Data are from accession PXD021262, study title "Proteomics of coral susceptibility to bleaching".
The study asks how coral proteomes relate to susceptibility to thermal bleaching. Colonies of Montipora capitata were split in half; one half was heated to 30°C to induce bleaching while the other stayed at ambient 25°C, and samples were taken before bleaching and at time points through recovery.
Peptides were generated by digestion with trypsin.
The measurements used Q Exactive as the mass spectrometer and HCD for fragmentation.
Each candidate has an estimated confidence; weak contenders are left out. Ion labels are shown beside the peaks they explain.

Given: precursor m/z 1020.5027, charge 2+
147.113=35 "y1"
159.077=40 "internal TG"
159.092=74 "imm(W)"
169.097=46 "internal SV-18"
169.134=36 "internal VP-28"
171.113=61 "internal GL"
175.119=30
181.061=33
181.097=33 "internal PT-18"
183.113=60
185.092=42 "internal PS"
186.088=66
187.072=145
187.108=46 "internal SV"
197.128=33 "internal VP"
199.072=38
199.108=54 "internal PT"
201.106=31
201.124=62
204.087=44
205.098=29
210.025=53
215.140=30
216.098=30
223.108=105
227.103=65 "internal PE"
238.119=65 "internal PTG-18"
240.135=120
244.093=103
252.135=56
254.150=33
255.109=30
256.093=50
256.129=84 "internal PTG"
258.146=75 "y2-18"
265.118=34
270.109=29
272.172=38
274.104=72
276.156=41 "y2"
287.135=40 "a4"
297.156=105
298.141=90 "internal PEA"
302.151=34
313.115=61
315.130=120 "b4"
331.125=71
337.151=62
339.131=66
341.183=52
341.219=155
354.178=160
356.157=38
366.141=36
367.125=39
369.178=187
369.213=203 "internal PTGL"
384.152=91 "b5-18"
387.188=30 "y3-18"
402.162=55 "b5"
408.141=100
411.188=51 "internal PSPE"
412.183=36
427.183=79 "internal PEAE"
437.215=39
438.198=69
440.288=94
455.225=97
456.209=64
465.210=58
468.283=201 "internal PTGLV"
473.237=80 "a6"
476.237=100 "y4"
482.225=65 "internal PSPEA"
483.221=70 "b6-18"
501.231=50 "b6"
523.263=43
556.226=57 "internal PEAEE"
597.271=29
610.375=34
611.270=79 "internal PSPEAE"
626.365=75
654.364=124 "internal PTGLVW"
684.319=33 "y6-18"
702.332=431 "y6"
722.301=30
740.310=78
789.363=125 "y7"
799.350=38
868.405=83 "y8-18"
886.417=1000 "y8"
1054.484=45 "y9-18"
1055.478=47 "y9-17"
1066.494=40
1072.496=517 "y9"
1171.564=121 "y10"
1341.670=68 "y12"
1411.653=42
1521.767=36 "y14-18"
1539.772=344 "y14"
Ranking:
  GGGE[+14.0157]SVPTGLVWPSPEAEEK	possible, 50%
  another sequence or form	possible, 50%
Neutral mass: 2038.991 Da